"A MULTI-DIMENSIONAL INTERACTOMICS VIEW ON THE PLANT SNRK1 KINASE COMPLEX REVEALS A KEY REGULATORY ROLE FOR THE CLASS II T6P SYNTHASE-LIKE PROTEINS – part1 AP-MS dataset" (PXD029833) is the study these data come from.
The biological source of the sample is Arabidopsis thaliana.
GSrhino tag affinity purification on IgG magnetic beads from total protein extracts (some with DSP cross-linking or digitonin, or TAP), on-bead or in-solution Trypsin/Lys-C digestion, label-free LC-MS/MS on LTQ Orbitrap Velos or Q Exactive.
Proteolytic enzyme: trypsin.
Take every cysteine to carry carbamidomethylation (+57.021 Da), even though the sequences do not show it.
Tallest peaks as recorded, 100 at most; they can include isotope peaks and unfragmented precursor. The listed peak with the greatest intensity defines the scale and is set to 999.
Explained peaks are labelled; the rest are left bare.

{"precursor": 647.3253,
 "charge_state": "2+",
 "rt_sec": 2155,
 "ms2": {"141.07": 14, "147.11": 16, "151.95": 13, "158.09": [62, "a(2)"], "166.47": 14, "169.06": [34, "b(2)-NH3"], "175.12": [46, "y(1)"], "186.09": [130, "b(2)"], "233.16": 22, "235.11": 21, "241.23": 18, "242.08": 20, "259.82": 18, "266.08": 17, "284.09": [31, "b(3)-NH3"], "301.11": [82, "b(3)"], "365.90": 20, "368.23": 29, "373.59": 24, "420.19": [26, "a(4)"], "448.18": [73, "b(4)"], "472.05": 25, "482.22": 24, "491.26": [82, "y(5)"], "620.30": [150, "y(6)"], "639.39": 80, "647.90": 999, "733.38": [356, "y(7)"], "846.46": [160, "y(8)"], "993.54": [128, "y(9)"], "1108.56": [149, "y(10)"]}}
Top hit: NADFIIESGATR, almost certain, 99%
Modified residues: none
Chemical formula: C55H88N16O20
Theoretical neutral mass: 1292.6361 Da
Precursor mass error: -0.0 ppm
Explained intensity: 52%
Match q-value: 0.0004
Residues whose order the peaks leave open: N1-A2, S8-T11